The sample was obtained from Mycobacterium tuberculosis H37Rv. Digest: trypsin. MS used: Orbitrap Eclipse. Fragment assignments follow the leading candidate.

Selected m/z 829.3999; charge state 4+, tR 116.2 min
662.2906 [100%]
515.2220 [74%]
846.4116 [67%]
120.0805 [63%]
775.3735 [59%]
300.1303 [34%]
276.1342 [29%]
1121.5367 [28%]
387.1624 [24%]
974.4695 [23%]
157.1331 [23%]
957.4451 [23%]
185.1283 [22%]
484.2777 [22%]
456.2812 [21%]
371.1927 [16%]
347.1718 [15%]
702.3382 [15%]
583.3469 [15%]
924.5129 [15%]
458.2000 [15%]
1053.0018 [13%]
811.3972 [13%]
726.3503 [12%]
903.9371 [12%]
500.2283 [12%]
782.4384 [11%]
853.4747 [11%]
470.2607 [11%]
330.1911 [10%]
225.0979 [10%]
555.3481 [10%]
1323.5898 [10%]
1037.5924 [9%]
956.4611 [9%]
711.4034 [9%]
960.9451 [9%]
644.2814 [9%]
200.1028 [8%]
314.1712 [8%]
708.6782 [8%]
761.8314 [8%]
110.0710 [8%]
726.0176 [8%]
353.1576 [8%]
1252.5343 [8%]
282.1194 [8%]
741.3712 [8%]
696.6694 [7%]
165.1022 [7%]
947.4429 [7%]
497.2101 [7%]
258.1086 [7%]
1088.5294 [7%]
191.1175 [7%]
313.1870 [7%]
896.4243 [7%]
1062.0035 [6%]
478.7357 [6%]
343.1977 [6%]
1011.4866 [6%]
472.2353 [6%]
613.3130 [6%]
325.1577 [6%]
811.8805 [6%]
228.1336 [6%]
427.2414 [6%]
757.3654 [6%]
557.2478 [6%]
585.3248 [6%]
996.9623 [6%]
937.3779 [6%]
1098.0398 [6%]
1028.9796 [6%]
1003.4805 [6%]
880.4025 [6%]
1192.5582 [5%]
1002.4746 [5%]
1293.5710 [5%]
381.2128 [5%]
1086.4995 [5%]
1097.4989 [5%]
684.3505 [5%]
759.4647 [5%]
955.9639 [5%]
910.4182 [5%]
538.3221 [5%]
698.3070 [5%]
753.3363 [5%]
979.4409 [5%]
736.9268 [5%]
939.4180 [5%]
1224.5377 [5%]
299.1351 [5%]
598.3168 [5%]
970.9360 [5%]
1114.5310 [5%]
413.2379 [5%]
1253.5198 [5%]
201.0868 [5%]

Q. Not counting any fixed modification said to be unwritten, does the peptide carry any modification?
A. No, there is none to report.

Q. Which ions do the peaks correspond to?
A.
mz,ion
300.1303,y3 +HGS
387.1624,y4 +S
458.2000,y5 +A
515.2220,y6 +G
662.2906,y7 +F
775.3735,y8 +L
846.4116,y9 +A
974.4695,y10 +Q
1121.5367,y11 +F
185.1283,b2 +LA
314.1712,b3 +E
371.1927,b4 +G
484.2777,b5 +L
583.3469,b6 +V
711.4034,b7 +Q
782.4384,b8 +A
853.4747,b9 +A
924.5129,b10 +A
1037.5924,b11 +L
903.9371,b18++
1011.4866,b20++ +SQ
1062.0035,b21++ +T
282.1194,y3-H2O
497.2101,y6-H2O
644.2814,y7-H2O
757.3654,y8-H2O
956.4611,y10-H2O
957.4451,y10-NH3
478.7357,y10-H2O++
702.3382,y14-H2O++
1002.4746,b20-H2O++
1053.0018,b21-H2O++
1088.5294,b22-H2O++
157.1331,a2
343.1977,a4
456.2812,a5
555.3481,a6
200.1028,int. QA
201.0868,int. AE
225.0979,int. SH
228.1336,int. VQ
258.1086,int. AEG
276.1342,int. FQ
313.1870,int. QAL
347.1718,int. AFQ
353.1576,int. GASH
110.0710,imm. H
120.0805,imm. F

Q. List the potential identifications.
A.
1) LAEGLVQAAALMEGHEADSQTAFQALFGASHGS 0.99

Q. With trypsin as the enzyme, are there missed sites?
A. No missed sites.

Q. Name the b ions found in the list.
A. b2, b3, b4, b5, b6, b7, b8, b9, b10, b11, b18, b20 and b21.

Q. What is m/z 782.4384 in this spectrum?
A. mz=782.4384; ion=b8; description=the first 8 residues (LAEGLVQA), charge 1+

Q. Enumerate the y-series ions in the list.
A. y3, y4, y5, y6, y7, y8, y9, y10 and y11.